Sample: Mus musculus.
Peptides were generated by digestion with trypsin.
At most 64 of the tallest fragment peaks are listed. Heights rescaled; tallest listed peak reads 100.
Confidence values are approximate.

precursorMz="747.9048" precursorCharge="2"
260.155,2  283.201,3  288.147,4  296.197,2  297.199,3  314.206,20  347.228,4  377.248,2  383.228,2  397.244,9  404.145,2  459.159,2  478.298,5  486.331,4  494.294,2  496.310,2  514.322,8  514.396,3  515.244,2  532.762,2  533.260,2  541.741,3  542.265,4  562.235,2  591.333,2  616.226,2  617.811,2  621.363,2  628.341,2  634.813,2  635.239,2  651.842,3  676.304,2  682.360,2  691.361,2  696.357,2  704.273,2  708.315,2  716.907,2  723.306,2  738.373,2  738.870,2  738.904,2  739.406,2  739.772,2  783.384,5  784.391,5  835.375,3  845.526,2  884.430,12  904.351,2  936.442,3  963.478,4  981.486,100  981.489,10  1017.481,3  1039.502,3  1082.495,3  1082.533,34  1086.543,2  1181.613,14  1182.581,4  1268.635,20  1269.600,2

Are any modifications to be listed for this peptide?
Modifications to report: none.

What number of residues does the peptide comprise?
It contains 14 residues.

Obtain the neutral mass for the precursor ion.
Computed: 1493.795 Da. Method: (m/z − 1.00728) × 2.

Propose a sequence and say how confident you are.
LLSVTPTSEGYSIK
Probability: 99%

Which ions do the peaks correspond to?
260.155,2[?]  283.201,3[?]  288.147,4[?]  296.197,2[b3-H2O]  297.199,3[?]  314.206,20[b3]  347.228,4[y3]  377.248,2[?]  383.228,2[?]  397.244,9[?]  404.145,2[?]  459.159,2[?]  478.298,5[?]  486.331,4[a5]  494.294,2[?]  496.310,2[b5-H2O]  514.322,8[b5]  514.396,3[?]  515.244,2[?]  532.762,2[y10-H2O²⁺]  533.260,2[y10-NH3²⁺]  541.741,3[?]  542.265,4[?]  562.235,2[?]  591.333,2[?]  616.226,2[?]  617.811,2[?]  621.363,2[?]  628.341,2[?]  634.813,2[y12²⁺]  635.239,2[?]  651.842,3[?]  676.304,2[?]  682.360,2[y13-H2O²⁺]  691.361,2[y13²⁺]  696.357,2[y6]  704.273,2[?]  708.315,2[?]  716.907,2[?]  723.306,2[?]  738.373,2[?]  738.870,2[?]  738.904,2[precursor-H2O²⁺]  739.406,2[precursor-H2O²⁺ iso1]  739.772,2[?]  783.384,5[y7]  784.391,5[?]  835.375,3[?]  845.526,2[?]  884.430,12[y8]  904.351,2[?]  936.442,3[?]  963.478,4[y9-H2O]  981.486,100[?]  981.489,10[y9]  1017.481,3[?]  1039.502,3[?]  1082.495,3[?]  1082.533,34[y10]  1086.543,2[?]  1181.613,14[y11]  1182.581,4[?]  1268.635,20[y12]  1269.600,2[?]

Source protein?
Adipose-secreted signaling protein (Adissp, Q9D1K7), residues 92 to 105.